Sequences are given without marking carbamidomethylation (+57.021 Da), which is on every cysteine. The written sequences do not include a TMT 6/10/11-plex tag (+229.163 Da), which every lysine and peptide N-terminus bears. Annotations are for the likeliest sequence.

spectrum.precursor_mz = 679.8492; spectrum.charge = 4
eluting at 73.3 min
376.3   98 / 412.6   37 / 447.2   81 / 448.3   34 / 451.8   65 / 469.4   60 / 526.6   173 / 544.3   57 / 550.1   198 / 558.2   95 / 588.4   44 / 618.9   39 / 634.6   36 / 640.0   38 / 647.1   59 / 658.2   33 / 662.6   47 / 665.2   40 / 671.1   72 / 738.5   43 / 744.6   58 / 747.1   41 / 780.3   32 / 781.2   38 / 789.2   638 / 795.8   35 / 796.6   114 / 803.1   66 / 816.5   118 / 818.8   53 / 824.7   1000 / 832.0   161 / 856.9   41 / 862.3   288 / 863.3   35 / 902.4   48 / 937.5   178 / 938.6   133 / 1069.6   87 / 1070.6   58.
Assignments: 588.4 (y5), 816.5 (y7 +DL), 1069.6 (y10 +PGV), 902.4 (b7), 558.2 (b9^2 +NV), 789.2 (b13^2), 824.7 (b14^2 +A), 1070.6 (y10 13C)
Match: NVSTGDVNVEM(+15.99)NAAPGVDLTQLLN
Confidence: 0.60

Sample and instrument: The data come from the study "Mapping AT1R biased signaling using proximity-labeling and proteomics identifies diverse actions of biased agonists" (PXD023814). The specimen is from Homo sapiens. The study maps proteins near the angiotensin II type 1 receptor (AT1R) after stimulation with six ligands of different bias (full agonist, partial agonist, G protein-biased and beta-arrestin-biased agonists) at 90 s, 10 min and 60 min, using APEX peroxidase proximity labeling in receptor-overexpressing cells. Biotinylated proteins were enriched and quantified by multiplexed TMT proteomics, with four independent experiments per time point. Conditions of this sample: material: cells (streptavidin-enriched proximity-labeled proteins); genotype: doxycycline-inducible AT1R-APEX overexpression; extract: biotin-streptavidin enrichment; method: TMT multiplexed labeling, Orbitrap. The digestion used trypsin. Note that fragmentation was by CID. Fragment masses are of low resolution, good to about 0.5 m/z.